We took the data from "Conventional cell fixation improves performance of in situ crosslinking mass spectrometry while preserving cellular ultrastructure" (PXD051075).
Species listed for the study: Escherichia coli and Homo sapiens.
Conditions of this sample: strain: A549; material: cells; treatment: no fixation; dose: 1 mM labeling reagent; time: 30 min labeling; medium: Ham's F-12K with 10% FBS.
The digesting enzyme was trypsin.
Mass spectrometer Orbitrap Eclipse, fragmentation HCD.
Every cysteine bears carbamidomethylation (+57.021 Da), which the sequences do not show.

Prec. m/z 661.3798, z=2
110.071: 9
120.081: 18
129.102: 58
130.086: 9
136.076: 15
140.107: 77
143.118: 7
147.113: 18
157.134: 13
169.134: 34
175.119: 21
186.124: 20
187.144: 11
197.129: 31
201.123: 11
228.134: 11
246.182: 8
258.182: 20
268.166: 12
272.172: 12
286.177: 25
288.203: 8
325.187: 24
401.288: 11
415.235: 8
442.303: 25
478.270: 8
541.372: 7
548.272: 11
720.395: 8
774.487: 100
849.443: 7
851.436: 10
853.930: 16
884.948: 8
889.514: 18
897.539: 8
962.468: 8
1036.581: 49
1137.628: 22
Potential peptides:
  K(prop)TFDPYIIIR (confidence 0.85)
  something else (confidence 0.15)
PTMs: propionylation on K1 | Precursor error: +0.7 ppm | Species: Homo sapiens | Neutral mass: 1320.745 Da | Order not fixed by the main ion series: P5-I7
Fragment ions: 175.119 [y1+ +R], 288.203 [y2+ +I], 401.288 [y3+ +I], 774.487 [y6+ +PYI], 889.514 [y7+ +D], 1036.581 [y8+ +F], 1137.628 [y9+ +T], 286.177 [b2+ +K(prop)T], 548.272 [b4+ +FD], 268.166 [b2-H2O+], 415.235 [b3-H2O+], 157.134 [a1+], 258.182 [a2+], 120.081 [immonium F], 136.076 [immonium Y]